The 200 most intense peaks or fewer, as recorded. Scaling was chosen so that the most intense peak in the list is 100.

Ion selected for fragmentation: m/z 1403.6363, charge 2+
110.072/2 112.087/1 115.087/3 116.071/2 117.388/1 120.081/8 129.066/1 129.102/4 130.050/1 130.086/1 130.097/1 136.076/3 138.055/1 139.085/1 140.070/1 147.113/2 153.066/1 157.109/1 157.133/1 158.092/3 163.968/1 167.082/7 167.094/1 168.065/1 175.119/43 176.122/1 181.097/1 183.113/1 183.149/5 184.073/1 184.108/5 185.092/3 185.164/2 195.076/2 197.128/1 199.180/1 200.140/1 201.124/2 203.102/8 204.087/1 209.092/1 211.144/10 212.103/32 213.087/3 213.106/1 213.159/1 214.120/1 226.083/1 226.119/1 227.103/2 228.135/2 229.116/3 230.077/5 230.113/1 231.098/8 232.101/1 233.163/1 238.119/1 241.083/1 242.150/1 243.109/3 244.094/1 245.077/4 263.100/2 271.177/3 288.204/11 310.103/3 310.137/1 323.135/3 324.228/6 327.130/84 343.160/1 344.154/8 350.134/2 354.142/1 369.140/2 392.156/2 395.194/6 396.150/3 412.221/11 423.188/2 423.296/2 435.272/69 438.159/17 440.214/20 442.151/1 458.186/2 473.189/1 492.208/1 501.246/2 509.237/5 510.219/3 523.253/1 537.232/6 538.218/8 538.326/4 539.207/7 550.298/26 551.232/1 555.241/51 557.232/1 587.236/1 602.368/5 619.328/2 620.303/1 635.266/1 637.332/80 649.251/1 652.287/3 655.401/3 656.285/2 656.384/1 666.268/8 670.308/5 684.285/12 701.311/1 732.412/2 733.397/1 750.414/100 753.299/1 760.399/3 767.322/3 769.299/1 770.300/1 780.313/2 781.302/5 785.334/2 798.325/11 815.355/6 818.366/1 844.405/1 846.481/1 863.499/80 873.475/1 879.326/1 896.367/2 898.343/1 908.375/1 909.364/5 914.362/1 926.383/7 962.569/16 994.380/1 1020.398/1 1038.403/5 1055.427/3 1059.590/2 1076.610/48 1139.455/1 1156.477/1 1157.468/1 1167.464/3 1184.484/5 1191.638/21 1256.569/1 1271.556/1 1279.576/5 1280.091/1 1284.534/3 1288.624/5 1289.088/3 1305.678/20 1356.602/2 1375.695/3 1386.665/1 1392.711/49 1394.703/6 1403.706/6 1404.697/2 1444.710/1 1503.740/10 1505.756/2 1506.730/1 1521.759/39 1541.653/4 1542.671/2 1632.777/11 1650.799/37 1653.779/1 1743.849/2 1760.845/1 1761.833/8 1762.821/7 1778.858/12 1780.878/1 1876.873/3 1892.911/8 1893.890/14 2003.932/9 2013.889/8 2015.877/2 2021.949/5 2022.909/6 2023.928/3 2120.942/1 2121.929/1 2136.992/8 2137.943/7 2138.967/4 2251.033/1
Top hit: TEPNDLDENQEESNDNVILSDFLR
How sure: 99%
Modified residues: none
Elemental formula: C116H180N32O49
Calculated monoisotopic mass: 2805.2577 Da
Mass error: +0.1 ppm
Matched intensity: 72%
Backbone bonds with an ion: 19 of 23
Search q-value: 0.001
Explained peaks: y6 at 750.41; internal-PND at 327.13; y7 at 863.50; y5 at 637.33; y3 at 435.27; internal-PNDLD at 555.24; y12 at 1392.71; y9 at 1076.61; y1 at 175.12; y13 at 1521.76; y14 at 1650.80; internal-PN at 212.10; y4 at 550.30; y10 at 1191.64; y11 at 1305.68; internal-PNDL at 440.21; y8 at 962.57; y15 at 1778.86; internal-PNDLDE at 684.29; y2 at 288.20; y14-H2O at 1632.78; y13-H2O at 1503.74; y17-H2O at 2003.93; b2 at 231.10; immonium F at 120.08; a2 at 203.10; y15-NH3 at 1761.83; y16 at 1892.91; b5-H2O at 539.21; y22-H2O^2 at 1279.58; internal-PN-CO at 184.11; internal-ND at 230.08; b6 at 670.31; y17 at 2021.95; internal-DE at 245.08; y1-NH3 at 158.09; y12-NH3 at 1375.70; y2-NH3 at 271.18; internal-NQ at 243.11; b2-H2O at 213.09; b7-H2O at 767.32; b8-H2O at 896.37; internal-EP at 227.10; y9-NH3 at 1059.59; internal-VI-CO at 185.16; internal-SDF at 350.13; b7 at 785.33; internal-NDLD at 458.19; internal-LS at 201.12; y6-H2O at 732.41; internal-VI at 213.16; internal-NDL at 343.16; internal-DLDE at 473.19; internal-EP-H2O at 209.09; b10 at 1156.48; b3-H2O at 310.14; y15-H2O at 1760.85; y5-NH3 at 620.30; y7-NH3 at 846.48; b10-NH3 at 1139.46; internal-NV at 214.12; internal-EN at 244.09; internal-PN M+1 at 213.11; internal-LS-H2O at 183.11; immonium R-NH3 at 112.09; y1-H2O at 157.11; internal-EN-H2O at 226.08; y1 M+1 at 176.12; b2 M+1 at 232.10

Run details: Organisms in this study: Spodoptera frugiperda and Trichoplusia ni. Sample conditions: strain: Sf21; material: cells; extract: tryptic peptides, high pH reversed-phase prefractionated; method: MaxQuant Andromeda peak list, HCD FTMS. Proteins were subjected to digestion with trypsin. Processing: isotope clusters collapsed and converted to charge 1; other peaks left as measured.